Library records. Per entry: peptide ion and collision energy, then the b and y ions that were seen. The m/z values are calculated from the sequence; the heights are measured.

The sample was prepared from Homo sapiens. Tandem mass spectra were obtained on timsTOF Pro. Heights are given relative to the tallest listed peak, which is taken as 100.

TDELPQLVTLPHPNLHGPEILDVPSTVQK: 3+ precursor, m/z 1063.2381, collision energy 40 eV
346.124 34 b3
659.372 31 y6
758.441 40 y7
797.404 37 b7
896.472 38 b8
1039.555 41 y19^2
1146.621 46 y21^2
1196.155 35 y22^2
1215.637 100 b22^2
1313.697 31 b24^2
1365.253 32 y25^2

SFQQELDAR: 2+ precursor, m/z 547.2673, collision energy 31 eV
361.183 100 y3
474.267 44 y4
603.310 88 y5
731.368 36 y6
859.427 90 y7

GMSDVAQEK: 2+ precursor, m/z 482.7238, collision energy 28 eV
391.128 100 b4
475.251 58 y4
574.320 58 y5
689.346 61 y6
776.378 87 y7

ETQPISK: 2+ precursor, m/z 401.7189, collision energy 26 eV
234.145 56 y2
347.229 26 y3
444.282 100 y4
569.293 46 b5
572.340 33 y5

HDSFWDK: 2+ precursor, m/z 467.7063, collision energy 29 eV
253.093 74 b2
262.140 60 y2
340.125 52 b3
448.219 91 y3
487.194 46 b4
595.287 57 y4
682.320 62 y5
788.300 100 b6
797.346 84 y6

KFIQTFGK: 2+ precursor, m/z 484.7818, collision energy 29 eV
351.203 100 y3
452.250 26 y4
580.309 75 y5
618.361 40 b5
693.393 73 y6
765.429 45 b6
840.461 76 y7